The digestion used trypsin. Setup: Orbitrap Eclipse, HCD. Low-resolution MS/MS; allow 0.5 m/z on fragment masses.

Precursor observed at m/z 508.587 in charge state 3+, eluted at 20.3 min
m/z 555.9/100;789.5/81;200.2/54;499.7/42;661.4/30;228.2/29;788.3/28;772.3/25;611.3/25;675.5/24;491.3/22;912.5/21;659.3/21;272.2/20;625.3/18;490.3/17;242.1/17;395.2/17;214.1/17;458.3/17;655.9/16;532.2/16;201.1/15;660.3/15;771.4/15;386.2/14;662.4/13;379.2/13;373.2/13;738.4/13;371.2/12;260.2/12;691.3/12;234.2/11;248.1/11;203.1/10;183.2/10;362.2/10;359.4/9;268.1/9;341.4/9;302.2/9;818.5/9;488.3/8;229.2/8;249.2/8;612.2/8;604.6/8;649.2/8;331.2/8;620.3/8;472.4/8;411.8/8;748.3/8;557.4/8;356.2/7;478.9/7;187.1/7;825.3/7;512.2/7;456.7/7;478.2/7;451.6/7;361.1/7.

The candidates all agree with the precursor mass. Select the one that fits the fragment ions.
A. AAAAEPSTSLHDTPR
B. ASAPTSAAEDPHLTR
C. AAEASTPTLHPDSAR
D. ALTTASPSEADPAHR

Option A. Matches (b and y ions) = 13 for A, 2 for B, 5 for C and 4 for D.

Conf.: 0.98
Fragment matches: 187.1 = y3²⁺; 214.1 = b3; 272.2 = y2; 356.2 = y3-NH3; 371.2 = y10³⁺; 373.2 = y3; 488.3 = y4; 555.9 = y10²⁺; 620.3 = y11²⁺; 625.3 = y5; 655.9 = y12²⁺; 675.5 = b14²⁺; 691.3 = y13²⁺; 738.4 = y6; 825.3 = y7